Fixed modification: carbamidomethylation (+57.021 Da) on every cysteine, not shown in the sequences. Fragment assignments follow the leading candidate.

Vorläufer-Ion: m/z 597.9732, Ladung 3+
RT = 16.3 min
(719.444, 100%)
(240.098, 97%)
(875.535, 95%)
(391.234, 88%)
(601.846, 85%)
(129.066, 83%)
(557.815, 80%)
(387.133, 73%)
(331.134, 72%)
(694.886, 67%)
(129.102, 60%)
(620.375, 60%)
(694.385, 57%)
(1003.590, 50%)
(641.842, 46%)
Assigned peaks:
391.234	y3 +PFK
620.375	y5 +TK
719.444	y6 +V
875.535	y8 +GV
1003.590	y9 +Q
601.846	y11++ +AQ
694.385	y13++ +AN
129.102	y1-H2O
557.815	y10-NH3++
240.098	b2-H2O
387.133	b3-H2O
694.886	y13++ 13C
Candidate sequences:
- EQM(+15.99)ANAQQGVVTKPFK (probable)
Stretches of unproven order: E1-M3, A4-N5, A6-Q7, G9-V10, T12-K13, P14-K16

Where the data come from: Conditions of this sample: material: biological traces on historical clothing; extract: SDS-PAGE single band, trypsin digest. Protease: trypsin. Spectrometer: Orbitrap Astral.